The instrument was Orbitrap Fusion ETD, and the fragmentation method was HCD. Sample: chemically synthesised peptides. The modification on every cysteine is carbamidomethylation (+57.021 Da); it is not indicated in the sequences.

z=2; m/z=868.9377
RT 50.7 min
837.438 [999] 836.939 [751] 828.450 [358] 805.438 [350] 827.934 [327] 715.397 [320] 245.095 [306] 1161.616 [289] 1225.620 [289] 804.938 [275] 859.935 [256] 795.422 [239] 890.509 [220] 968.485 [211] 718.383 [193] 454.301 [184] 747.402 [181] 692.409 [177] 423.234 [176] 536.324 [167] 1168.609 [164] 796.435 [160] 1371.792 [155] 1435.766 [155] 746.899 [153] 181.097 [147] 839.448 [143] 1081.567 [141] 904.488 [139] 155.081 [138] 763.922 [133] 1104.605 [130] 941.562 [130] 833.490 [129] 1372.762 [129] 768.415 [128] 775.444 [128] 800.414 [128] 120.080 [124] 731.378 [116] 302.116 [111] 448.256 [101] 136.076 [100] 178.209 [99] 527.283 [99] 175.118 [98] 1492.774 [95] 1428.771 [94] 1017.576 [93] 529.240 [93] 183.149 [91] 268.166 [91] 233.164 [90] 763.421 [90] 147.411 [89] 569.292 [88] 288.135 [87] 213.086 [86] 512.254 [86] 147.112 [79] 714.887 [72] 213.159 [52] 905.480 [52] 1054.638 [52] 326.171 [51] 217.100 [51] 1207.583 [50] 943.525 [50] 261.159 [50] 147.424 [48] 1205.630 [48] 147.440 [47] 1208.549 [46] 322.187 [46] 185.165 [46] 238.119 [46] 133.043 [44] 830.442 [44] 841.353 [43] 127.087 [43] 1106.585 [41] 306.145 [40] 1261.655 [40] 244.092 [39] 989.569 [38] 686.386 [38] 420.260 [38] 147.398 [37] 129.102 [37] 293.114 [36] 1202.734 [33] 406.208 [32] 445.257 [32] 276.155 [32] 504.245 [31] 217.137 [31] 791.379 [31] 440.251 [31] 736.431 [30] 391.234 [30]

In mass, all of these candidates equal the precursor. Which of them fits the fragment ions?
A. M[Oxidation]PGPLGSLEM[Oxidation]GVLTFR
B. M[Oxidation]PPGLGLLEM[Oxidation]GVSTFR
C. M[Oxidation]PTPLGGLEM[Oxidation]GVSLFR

Result: A, M[Oxidation]PGPLGSLEM[Oxidation]GVLTFR. Per candidate, the matched b and y ions number 18 for A, 11 for B and 6 for C.

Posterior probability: 98%
Fragment assignments: y1 175.118 | y2 322.187 | y3 423.234 | y4 536.324 | y6 692.409 | y7 839.448 | y8 968.485 | y9 1081.567 | y10 1168.609 | y11 1225.620 | y13 1435.766 | y13^2 718.383 | y14 1492.774 | y14^2 746.899 | y15^2 795.422 | b2 245.095 | b3 302.116 | b5 512.254 | y3-NH3 406.208 | y7-CH4SO 775.444 | y8-CH4SO 904.488 | y9-CH4SO 1017.576 | y10-CH4SO 1104.605 | y11-CH4SO 1161.616 | y13-CH4SO^2 686.386 | y14-CH4SO 1428.771 | y14-CH4SO^2 714.887 | y15-CH4SO^2 763.421 | b2-CH4SO 181.097 | b3-CH4SO 238.119 | b5-CH4SO 448.256 | a2 217.100 | p-CH4SO^2 836.939 | p-H2O^2 859.935 | internal GPL 268.166 | imm. F 120.080 | y14^2 isotope 747.402 | y15-CH4SO^2 isotope 763.922 | p-CH4SO^2 isotope 837.438 | y8-CH4SO isotope 905.480